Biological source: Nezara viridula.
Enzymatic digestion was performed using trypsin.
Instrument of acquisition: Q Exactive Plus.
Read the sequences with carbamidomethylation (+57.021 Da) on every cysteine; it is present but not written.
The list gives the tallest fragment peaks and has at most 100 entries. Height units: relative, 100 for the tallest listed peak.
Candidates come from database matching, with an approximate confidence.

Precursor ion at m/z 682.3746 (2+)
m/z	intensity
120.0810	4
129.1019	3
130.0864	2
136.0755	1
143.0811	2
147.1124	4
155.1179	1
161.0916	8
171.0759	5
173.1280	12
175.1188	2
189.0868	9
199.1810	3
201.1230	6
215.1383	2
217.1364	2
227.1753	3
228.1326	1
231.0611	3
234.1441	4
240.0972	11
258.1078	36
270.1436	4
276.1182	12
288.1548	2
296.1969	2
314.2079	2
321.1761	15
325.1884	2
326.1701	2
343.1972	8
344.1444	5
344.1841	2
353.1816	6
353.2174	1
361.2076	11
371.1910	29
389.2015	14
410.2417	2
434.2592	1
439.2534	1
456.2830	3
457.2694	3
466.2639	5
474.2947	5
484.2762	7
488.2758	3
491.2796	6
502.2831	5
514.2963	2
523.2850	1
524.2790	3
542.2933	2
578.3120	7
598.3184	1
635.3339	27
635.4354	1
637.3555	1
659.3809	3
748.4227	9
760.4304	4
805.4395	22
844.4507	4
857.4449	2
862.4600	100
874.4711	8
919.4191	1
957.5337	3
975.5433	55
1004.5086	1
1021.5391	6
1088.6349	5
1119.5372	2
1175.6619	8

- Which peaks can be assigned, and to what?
  y1 at 147.11; y2 at 234.14; y3 at 321.18; y4 at 434.26; y5 at 491.28; y6 at 578.31; y7 at 635.33; y8 at 748.42; y9 at 805.44; y10 at 862.46; y11 at 975.54; y11 2+ at 488.28; y12 at 1088.63; y13 at 1175.66; b2 at 189.09; b3 at 276.12; b4 at 389.20; b5 at 502.28; y1-H2O at 129.10; y1-NH3 at 130.09; y10-H2O at 844.45; y11-H2O at 957.53; b2-H2O at 171.08; b3-H2O at 258.11; b4-H2O at 371.19; b5-H2O at 484.28; b7-H2O at 598.32; a2 at 161.09; a4 at 361.21; internal-SI-CO at 173.13; internal-IL-CO at 199.18; internal-SI at 201.12; internal-IL at 227.18; internal-LGG at 228.13; internal-SSI-H2O at 270.14; internal-SSI at 288.15; internal-SIL-H2O at 296.20; internal-SIL at 314.21

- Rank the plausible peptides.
  TSSILGGLGSGISSK
Chance of being right: 99%
Looks chimeric with: DDLFNTNASIVR, 2+, precursor 682.84. Ions: y1 at 175.12; b2 at 231.06; b3 at 344.14; y6 at 659.38; y7 at 760.43; y8 at 874.47; y9 at 1021.54